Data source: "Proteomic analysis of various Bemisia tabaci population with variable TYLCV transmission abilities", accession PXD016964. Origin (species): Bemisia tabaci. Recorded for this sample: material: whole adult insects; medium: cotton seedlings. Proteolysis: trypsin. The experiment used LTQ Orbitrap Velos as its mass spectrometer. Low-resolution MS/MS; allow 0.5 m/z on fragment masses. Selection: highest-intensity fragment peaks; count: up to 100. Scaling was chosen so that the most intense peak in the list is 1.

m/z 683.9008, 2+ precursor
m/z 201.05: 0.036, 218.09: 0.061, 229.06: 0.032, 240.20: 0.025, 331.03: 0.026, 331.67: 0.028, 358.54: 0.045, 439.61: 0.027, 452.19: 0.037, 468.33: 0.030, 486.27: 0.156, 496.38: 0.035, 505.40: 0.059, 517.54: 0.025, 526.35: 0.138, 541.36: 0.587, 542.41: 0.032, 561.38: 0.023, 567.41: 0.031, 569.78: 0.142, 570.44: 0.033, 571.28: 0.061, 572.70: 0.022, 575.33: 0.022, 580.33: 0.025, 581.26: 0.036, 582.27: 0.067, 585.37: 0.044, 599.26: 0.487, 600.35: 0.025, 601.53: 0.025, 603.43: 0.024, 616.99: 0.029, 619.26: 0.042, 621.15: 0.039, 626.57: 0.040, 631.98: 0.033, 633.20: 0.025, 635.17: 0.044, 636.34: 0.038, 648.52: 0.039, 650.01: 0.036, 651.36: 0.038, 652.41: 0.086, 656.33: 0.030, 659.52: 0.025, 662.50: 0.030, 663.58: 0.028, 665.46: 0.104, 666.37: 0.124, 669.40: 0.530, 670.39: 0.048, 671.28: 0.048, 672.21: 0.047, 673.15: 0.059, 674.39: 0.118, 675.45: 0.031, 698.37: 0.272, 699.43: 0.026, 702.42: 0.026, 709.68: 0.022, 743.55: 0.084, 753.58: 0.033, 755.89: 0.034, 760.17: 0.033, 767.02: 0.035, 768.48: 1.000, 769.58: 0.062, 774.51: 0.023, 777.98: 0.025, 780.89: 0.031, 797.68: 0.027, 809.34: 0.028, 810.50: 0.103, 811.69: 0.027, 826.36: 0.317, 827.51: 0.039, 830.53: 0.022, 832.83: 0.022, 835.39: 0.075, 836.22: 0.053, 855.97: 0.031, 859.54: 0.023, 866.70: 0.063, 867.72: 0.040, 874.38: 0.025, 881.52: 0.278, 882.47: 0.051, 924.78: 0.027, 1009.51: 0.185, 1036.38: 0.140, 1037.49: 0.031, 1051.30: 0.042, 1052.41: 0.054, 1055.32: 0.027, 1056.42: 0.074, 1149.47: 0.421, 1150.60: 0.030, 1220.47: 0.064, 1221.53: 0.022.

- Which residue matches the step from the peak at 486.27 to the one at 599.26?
  The difference is 112.99, which corresponds to leucine or isoleucine (L/I), residue mass 113.08.

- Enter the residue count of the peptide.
  Number of residues: 12.

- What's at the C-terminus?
  Lysine (K)

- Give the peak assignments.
  y2 218.09; y5 541.36; y6 669.40; y7 768.48; y8 881.52; y9 1009.51; y10^2 569.78; b2 229.06; b4 486.27; b5 599.26; b6 698.37; b7 826.36; b9 1036.38; b10 1149.47; y6-NH3 652.41; b5-H2O 581.26; b5-NH3 582.27; b7-NH3 809.34; a5 571.28; y5 iso1 542.41; b5 iso1 600.35; y6 iso1 670.39; b6 iso1 699.43; y7 iso1 769.58; b7 iso1 827.51; y8 iso1 882.47; b9 iso1 1037.49; b10 iso1 1150.60

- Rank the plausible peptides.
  {"DLEQIVQPIIAK": "secure"}

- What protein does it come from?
  Endoplasmic reticulum chaperone BIP (grp78, A0A0S2RSU1), residues 623 to 634 (shared; other genes: 1).

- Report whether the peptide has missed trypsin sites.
  None.

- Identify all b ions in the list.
  b2, b4, b5, b6, b7, b9 and b10.